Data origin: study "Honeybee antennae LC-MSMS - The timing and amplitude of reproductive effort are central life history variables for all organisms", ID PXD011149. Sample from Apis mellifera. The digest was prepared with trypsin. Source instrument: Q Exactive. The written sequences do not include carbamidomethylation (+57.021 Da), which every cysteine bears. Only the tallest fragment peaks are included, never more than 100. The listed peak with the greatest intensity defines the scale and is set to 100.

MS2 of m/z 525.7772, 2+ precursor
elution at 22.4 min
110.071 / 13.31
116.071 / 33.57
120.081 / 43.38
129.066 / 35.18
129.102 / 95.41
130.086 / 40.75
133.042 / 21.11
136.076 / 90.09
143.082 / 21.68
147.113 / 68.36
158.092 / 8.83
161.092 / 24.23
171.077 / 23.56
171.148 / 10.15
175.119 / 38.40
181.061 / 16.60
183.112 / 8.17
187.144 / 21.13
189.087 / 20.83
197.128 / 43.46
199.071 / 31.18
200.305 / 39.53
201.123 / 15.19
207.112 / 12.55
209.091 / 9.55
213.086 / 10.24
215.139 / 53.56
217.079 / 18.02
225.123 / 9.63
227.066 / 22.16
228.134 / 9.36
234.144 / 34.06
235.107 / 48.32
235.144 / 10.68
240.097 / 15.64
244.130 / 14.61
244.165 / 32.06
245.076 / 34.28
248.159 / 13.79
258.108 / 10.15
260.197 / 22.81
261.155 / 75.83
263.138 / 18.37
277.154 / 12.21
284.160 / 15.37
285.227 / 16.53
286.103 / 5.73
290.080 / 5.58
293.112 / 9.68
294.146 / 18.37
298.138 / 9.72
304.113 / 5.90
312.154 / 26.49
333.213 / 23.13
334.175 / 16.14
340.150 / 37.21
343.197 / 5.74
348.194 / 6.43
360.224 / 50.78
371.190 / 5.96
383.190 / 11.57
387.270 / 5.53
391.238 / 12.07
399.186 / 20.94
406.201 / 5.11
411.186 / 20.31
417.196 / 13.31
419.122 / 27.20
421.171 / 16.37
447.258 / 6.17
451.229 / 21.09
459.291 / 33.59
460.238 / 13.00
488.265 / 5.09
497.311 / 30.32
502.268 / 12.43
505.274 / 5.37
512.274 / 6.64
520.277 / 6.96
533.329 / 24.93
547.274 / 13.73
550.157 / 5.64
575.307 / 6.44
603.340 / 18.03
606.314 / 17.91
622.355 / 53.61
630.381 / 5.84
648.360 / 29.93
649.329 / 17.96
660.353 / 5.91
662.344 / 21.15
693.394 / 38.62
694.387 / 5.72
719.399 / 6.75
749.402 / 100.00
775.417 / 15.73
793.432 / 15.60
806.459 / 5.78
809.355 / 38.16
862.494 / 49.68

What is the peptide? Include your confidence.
{"EDLAYVVNK": "99%"}

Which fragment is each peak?
147.113 y1+, 261.155 y2+, 360.224 y3+, 459.291 y4+, 622.355 y5+, 693.394 y6+, 245.076 b2+, 129.102 y1-H2O+, 130.086 y1-NH3+, 244.130 y2-NH3+, 343.197 y3-NH3+, 227.066 b2-H2O+, 340.150 b3-H2O+, 411.186 b4-H2O+, 217.079 a2+, 334.175 int AYV, 348.194 int LAY, 447.258 int LAYV, 136.076 Y immonium
Another precursor seems to contribute: STLTDSLVSK/2 at m/z 525.79, with 189.087 b2+, 234.144 y2+, 333.213 y3+, 533.329 y5+, 648.360 y6+, 749.402 y7+